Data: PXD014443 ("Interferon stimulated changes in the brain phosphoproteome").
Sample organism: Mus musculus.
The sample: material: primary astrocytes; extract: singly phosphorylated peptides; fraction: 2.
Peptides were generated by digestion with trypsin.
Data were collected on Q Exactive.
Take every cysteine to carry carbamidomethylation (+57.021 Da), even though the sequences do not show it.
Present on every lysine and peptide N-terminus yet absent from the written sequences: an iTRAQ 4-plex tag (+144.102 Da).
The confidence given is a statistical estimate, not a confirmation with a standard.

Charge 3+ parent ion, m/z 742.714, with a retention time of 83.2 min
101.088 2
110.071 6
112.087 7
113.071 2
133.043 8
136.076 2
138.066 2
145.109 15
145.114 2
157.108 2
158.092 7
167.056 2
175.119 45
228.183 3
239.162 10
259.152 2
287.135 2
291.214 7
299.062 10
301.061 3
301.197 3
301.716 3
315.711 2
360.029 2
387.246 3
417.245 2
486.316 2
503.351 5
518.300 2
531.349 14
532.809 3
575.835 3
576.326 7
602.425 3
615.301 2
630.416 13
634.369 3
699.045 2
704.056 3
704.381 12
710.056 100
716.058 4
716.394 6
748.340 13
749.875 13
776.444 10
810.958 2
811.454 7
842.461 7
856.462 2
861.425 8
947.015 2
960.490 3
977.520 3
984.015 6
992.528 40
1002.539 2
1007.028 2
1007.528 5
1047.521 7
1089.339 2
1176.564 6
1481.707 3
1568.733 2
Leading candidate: NKVPS[+79.9663]RESVLGNCLER
Est. probability: 98%
Formula: C84[13C]6H157N28[15N]2O31PS | Monoisotopic mass: 2225.1231 Da | Backbone bonds with an ion: 10 of 15 | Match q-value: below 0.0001 | Observed mass: 2225.120 Da
Annotation:
| m/z | ion |
|---|---|
| 112.087 | Imm-R-NH3 |
| 133.043 | Imm-C(cam) |
| 145.109 | intact tag |
| 157.108 | y1-H2O |
| 158.092 | y1-NH3 |
| 175.119 | y1 |
| 259.152 | b1 |
| 287.135 | y2-NH3 |
| 315.711 | b3²⁺ |
| 417.245 | y3 |
| 503.351 | a2 |
| 531.349 | b2 |
| 602.425 | a3 |
| 630.416 | b3 |
| 634.369 | b9-H3PO4²⁺ |
| 710.056 | p-H3PO4³⁺ |
| 748.340 | y6 |
| 749.875 | y13-H3PO4²⁺ |
| 776.444 | b12-H3PO4²⁺ |
| 856.462 | b13-H3PO4²⁺ |
| 861.425 | y7 |
| 960.490 | y8 |
| 977.520 | b15-H3PO4²⁺ |
| 1047.521 | y9 |
| 1176.564 | y10 |